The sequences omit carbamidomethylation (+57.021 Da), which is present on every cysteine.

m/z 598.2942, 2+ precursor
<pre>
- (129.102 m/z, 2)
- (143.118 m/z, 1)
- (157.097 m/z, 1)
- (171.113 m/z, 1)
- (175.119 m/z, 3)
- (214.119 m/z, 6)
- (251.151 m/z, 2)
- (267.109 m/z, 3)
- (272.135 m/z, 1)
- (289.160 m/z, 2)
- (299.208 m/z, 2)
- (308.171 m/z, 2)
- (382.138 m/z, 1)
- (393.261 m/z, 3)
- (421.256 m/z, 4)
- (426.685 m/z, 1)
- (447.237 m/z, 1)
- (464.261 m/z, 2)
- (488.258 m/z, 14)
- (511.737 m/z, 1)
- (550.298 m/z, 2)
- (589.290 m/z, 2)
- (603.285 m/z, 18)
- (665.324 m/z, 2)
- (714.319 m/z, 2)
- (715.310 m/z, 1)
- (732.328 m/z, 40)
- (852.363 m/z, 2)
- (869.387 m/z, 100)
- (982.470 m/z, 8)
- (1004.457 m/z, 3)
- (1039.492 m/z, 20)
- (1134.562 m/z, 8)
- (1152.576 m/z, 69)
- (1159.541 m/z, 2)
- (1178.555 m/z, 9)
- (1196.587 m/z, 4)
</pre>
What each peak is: [(129.102, "a1"), (143.118, "int(GI-CO)"), (157.097, "b1"), (171.113, "int(GI)"), (175.119, "y1"), (214.119, "b2"), (251.151, "int(IH)"), (267.109, "int(HE)"), (272.135, "y2-NH3"), (289.160, "y2"), (299.208, "a3"), (308.171, "int(GIH)"), (382.138, "int(HED)"), (426.685, "y7-NH3²⁺"), (464.261, "b4"), (488.258, "y4"), (511.737, "y9-NH3²⁺"), (589.290, "p-H2O²⁺"), (603.285, "y5"), (714.319, "y6-H2O"), (732.328, "y6"), (852.363, "y7-NH3"), (869.387, "y7"), (982.470, "y8"), (1039.492, "y9")]
Ranked matches: {"[Carbamyl]-LGIHEDAQNR": "probable"}
Error: -0.3 ppm; Cleavages seen: 8 of 9; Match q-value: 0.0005; Species: Trichoplusia ni; Precursor neutral mass: 1194.574 Da; Residues the ladder does not order: A7-Q8

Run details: Species listed for the study: Spodoptera frugiperda and Trichoplusia ni. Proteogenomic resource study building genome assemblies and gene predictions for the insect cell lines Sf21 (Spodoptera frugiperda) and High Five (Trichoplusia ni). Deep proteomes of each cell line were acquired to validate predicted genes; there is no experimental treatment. Recorded for this sample: strain: High Five; material: cells; extract: tryptic peptides, high pH reversed-phase prefractionated; method: MaxQuant Andromeda peak list, HCD FTMS. Proteins were cut into peptides with trypsin. The software merged each recognised isotope cluster into one peak at charge 1.